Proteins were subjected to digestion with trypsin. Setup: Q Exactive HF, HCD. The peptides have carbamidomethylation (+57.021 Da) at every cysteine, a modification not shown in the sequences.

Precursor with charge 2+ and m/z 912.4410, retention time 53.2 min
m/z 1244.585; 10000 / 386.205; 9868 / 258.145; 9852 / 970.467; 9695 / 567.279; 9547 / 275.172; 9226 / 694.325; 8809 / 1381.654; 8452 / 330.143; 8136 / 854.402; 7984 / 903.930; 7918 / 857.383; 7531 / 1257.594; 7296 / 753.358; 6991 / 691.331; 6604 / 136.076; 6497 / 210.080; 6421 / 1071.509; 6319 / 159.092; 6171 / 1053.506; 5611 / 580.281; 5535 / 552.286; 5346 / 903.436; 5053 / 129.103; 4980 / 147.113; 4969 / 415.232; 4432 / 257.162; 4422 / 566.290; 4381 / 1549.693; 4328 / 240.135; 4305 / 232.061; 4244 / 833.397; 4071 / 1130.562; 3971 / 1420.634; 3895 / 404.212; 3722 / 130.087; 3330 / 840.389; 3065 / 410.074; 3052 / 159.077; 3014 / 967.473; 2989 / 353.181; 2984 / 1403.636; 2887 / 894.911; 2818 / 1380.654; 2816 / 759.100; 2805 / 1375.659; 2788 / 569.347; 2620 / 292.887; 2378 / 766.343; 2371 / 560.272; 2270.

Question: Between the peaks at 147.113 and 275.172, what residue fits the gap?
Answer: The step is 128.059; glutamine (Q) has residue mass 128.059 and matches it.

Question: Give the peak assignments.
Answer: y1 +K at 147.11; y2 +Q at 275.17; y3 +Q(+0.98) at 404.21; y4 +Y at 567.28; y5 +W at 753.36; y6 +T at 854.40; y7 +L at 967.47; y8 +Y at 1130.56; y9 +N at 1244.59; y10 +H at 1381.65; y10^2 at 691.33; y13^2 +GNI at 833.40; b2 +AS at 159.08; b4 +GN at 330.14; b6 +IH at 580.28; b7 +N at 694.33; b8 +Y at 857.38; b9 +L at 970.47; b10 +T at 1071.51; b11 +W at 1257.59; b13 +YQ(+0.98) at 1549.69; y1-H2O at 129.10; y1-NH3 at 130.09; y2-H2O at 257.16; y2-NH3 at 258.15; y3-H2O at 386.21; b10-H2O at 1053.51; b12-NH3 at 1403.64; b13-H2O^2 at 766.34; a6 at 552.29; prec-H2O^2 at 903.44; prec-NH3^2 at 903.93; immonium Y at 136.08; immonium W at 159.09

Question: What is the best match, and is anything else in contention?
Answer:
- ASGNIHNYLTWYQ(+0.98)QK - confident